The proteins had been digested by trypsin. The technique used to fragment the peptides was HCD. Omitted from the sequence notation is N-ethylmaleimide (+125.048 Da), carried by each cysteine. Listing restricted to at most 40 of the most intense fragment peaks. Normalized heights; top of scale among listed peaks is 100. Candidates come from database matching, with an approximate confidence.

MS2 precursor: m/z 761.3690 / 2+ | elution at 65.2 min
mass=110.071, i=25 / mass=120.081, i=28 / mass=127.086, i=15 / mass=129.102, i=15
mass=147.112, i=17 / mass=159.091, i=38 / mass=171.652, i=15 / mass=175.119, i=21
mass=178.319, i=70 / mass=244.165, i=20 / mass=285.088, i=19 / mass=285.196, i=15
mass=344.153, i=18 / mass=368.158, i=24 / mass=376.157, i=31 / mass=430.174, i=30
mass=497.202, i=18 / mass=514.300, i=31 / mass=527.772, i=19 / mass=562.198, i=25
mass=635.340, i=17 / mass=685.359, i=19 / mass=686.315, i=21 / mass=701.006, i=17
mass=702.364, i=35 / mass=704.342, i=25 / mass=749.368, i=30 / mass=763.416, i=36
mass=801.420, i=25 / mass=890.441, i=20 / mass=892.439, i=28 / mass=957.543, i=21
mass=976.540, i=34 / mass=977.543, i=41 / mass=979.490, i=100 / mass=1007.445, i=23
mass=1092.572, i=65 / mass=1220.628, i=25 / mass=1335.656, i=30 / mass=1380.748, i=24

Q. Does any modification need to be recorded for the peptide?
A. The answer is no.

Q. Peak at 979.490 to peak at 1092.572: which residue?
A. The gap is 113.082, which matches leucine or isoleucine (L/I), residue mass 113.084.

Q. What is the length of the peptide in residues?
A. A total of 12 residues.

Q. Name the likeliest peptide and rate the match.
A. WDQLSEQFALER
Estimated probability: 99%

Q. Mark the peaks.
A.
Imm-F	120.08
Imm-W	159.09
y1	175.12
b3	430.17
y5	635.34
y6	763.42
y7	892.44
y8	979.49
y9	1092.57
y10	1220.63
y11	1335.66

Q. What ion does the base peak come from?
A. Peak at m/z 979.490, assigned y8: the last 8 residues (SEQFALER), charge 1+.

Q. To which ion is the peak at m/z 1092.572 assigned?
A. It is y9 at m/z 1092.572: the last 9 residues (LSEQFALER), charge 1+.